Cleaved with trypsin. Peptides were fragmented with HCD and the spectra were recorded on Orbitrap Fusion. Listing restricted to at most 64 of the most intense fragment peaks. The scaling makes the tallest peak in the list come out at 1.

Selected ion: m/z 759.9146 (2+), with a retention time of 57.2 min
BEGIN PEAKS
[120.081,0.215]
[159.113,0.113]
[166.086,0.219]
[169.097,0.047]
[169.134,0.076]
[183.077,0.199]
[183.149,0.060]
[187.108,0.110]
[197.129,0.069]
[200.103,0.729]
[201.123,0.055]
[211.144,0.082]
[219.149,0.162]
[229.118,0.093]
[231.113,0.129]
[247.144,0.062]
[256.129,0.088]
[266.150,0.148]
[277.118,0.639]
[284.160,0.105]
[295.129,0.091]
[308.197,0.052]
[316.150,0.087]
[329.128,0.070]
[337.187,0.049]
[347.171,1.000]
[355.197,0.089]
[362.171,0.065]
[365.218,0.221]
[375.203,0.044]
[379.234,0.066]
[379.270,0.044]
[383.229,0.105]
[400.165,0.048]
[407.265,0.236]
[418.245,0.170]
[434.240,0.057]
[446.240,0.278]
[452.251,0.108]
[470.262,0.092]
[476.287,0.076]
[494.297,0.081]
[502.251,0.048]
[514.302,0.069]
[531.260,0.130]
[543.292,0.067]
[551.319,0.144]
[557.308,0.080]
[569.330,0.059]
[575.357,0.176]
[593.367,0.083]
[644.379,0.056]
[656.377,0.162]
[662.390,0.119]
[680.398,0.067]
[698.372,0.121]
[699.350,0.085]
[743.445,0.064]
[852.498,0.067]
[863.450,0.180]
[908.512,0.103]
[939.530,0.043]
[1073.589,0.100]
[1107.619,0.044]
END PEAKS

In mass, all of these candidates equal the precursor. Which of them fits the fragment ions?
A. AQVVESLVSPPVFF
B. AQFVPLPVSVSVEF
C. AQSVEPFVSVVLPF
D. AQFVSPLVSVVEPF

Candidate B, AQFVPLPVSVSVEF. b and y ions matched in the spectrum: 3 for A, 11 for B, 2 for C and 5 for D.

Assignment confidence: 99%
Peaks accounted for: 120.081 (Imm-F); 159.113 (VS-CO internal); 166.086 (y1); 169.097 (VS-H2O internal); 169.134 (VP-CO internal); 183.077 (b2-NH3); 183.149 (PL-CO internal); 187.108 (VS internal); 197.129 (VP internal); 200.103 (b2); 201.123 (VE-CO internal); 211.144 (PL internal); 219.149 (FV-CO internal); 229.118 (VE internal); 247.144 (FV internal); 266.150 (PVS-H2O internal); 277.118 (y2-H2O); 284.160 (PVS internal); 295.129 (y2); 308.197 (PLP internal); 316.150 (SVE internal); 347.171 (b3); 375.203 (QFV internal); 383.229 (PVSV internal); 407.265 (VPLP internal); 418.245 (a4); 446.240 (b4); 470.262 (PVSVS internal); 494.297 (PLPVS internal); 543.292 (b5); 569.330 (PVSVSV internal); 593.367 (PLPVSV internal); 656.377 (b6); 852.498 (b8); 863.450 (y8); 939.530 (b9); 1073.589 (y10); 1107.619 (b11-H2O)